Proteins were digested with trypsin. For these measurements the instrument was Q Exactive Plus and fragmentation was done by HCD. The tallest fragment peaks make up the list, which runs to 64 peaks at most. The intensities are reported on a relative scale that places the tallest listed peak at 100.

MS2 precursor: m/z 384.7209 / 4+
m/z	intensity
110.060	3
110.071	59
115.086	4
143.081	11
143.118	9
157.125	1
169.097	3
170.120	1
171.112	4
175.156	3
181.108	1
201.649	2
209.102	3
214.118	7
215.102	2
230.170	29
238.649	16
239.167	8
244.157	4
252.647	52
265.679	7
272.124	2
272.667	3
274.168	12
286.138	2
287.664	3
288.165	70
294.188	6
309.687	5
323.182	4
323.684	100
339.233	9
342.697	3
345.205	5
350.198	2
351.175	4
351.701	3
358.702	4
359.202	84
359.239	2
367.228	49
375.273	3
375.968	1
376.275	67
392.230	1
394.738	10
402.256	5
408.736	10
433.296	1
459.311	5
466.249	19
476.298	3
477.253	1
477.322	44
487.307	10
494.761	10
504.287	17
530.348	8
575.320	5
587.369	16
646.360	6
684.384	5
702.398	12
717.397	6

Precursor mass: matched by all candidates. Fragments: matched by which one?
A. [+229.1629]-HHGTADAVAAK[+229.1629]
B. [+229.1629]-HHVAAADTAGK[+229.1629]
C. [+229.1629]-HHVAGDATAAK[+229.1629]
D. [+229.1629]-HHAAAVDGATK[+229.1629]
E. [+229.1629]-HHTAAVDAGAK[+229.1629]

D

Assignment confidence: 99%
Matched peaks:
376.28: y1 +K[+229.1629]
477.32: y2 +T
239.17: y2++
367.23: b1 +[+229.1629]-H
504.29: b2 +H
252.65: b2++
575.32: b3 +A
288.17: b3++
646.36: b4 +A
323.68: b4++
717.40: b5 +A
359.20: b5++
408.74: b6++ +V
466.25: b7++ +D
494.76: b8++ +G
459.31: y2-H2O
530.35: y3-H2O
265.68: y3-H2O++
587.37: y4-H2O
294.19: y4-H2O++
702.40: y5-H2O
351.70: y5-H2O++
350.20: b5-H2O++
339.23: a1
115.09: int(AA-CO)
143.08: int(AA)
143.12: int(AV-CO)
171.11: int(AV)
181.11: int(HA-CO)
209.10: int(HA)
214.12: int(AAA)
215.10: int(VD)
272.12: int(VDG)
286.14: int(AVD)
351.18: int(HAAA)
110.07: H immonium
230.17: whole tag